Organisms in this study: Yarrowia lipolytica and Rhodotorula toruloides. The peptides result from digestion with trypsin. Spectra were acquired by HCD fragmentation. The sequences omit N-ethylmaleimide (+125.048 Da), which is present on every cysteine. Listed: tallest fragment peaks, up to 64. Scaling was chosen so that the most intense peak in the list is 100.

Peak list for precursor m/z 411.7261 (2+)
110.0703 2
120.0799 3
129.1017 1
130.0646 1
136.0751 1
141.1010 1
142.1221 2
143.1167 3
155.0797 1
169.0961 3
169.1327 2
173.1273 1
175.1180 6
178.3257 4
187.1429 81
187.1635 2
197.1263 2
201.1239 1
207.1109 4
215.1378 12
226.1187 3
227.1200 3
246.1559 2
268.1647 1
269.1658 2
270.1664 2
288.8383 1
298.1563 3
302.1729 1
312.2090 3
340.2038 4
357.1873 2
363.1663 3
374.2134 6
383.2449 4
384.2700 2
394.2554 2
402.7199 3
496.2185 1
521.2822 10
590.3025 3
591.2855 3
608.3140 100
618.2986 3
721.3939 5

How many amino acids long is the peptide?
7 residues.

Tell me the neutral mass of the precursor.
The value is 821.438 Da, the product of (m/z − 1.00728) and 2.

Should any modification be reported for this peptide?
Modifications to report: none.

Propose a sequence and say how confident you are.
TLSFAQR (confidence 98%)

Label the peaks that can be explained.
120.0799 -> F immonium | 173.1273 -> int(LS-CO) | 175.1180 -> y1 | 187.1429 -> a2 | 197.1263 -> b2-H2O | 201.1239 -> int(LS) | 215.1378 -> b2 | 302.1729 -> b3 | 357.1873 -> y3-NH3 | 374.2134 -> y3 | 402.7199 -> prec-H2O++ | 521.2822 -> y4 | 590.3025 -> y5-H2O | 591.2855 -> y5-NH3 | 608.3140 -> y5 | 721.3939 -> y6

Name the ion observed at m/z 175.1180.
m/z 175.1180: y1, the last residue (R), charge 1+.